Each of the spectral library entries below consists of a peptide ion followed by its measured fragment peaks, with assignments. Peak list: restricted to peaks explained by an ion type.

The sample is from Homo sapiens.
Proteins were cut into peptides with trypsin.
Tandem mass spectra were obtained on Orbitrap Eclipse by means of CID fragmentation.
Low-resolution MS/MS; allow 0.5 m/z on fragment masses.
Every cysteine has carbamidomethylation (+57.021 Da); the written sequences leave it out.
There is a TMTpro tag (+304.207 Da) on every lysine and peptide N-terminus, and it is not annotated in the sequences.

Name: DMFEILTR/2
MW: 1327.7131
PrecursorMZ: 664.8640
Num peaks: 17
372.3 16 y3-NH3
389.3 11 y3
420.3 46 b1
502.4 57 y4
503.3 12 y4+i
551.4 12 b2
631.5 13 y5
656.0 85 precursor-H2O^2
698.4 14 b3
827.5 100 b4
909.7 92 y7
910.6 9 y7+i
940.7 64 b5
941.5 10 b5+i
1053.8 52 b6
1154.7 22 b7
1155.9 9 b7+i
ID confidence: almost certain

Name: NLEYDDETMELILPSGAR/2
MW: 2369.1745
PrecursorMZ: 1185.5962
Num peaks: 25
487.3 100 y5
488.4 38 y5+i
600.6 33 y6
661.5 64 b3
662.5 24 b3+i
826.8 39 y8
939.7 98 b5
940.7 44 b5+i
1037.5 29 b6-NH3
1054.6 24 b6
1086.8 23 y10
1267.9 18 b8-NH3
1284.9 31 b8
1285.8 24 b8+i
1316.9 41 y12
1397.9 16 b9-H2O
1431.9 68 y13
1544.9 38 b10
1545.9 36 b10+i
1658.0 24 b11
1709.9 36 y15
1771.2 30 b12
1822.1 17 y16-NH3
1839.2 27 y16
1884.1 24 b13
ID confidence: almost certain

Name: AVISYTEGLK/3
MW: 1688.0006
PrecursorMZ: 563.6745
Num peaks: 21
410.9 8 b5-H2O^2
426.3 3 y5^2
451.4 100 y1
452.4 5 y1+i
461.4 16 b6-H2O^2
470.4 17 b6^2
475.4 4 b2
525.9 48 b7-H2O^2
534.7 12 b7^2
554.5 13 b8-H2O^2
588.5 13 b3
620.0 71 b9^2
621.6 35 y3
675.6 6 b4
732.5 2 y4-H2O
750.5 5 y4
820.6 3 b5-H2O
838.7 13 b5
839.7 2 b5+i
939.7 2 b6
1125.8 7 b8
ID confidence: almost certain

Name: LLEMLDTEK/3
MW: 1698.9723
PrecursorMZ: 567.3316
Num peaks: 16
390.0 38 y4-H2O^2
396.5 6 b4^2
451.4 100 y1
452.5 37 y1+i
510.7 25 b6^2
531.5 4 b2
580.4 26 y2
581.4 13 y2+i
616.8 73 b8-H2O^2
625.8 24 b8^2
660.6 12 b3
681.5 12 y3
791.6 36 b4
792.6 21 b4+i
796.5 8 y4
904.7 17 b5
ID confidence: almost certain

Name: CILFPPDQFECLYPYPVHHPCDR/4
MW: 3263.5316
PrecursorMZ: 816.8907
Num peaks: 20
419.9 10 b4^2
465.3 9 b1
509.5 24 y8^2
547.3 21 y4
548.4 6 y4+i
578.4 23 b2
579.5 9 b2+i
639.6 41 y10^2
684.4 11 y5
685.4 5 y5+i
691.6 63 b3
692.6 22 b3+i
721.3 19 y11^2
777.8 16 y12^2 or y18^3
838.7 100 b4
839.6 49 b4+i
995.5 5 y15^2
1017.6 13 y8
1018.7 8 y8+i
1278.8 6 y20-H2O^2
ID confidence: almost certain

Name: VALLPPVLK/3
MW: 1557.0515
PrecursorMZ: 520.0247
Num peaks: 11
399.9 5 b5^2
429.4 100 y5^2
451.4 9 y1
497.9 6 b7^2
554.5 9 b8^2
564.5 5 y2
588.6 2 b3
701.6 53 b4
702.6 3 b4+i
760.7 5 y4
857.7 1 y5
ID confidence: almost certain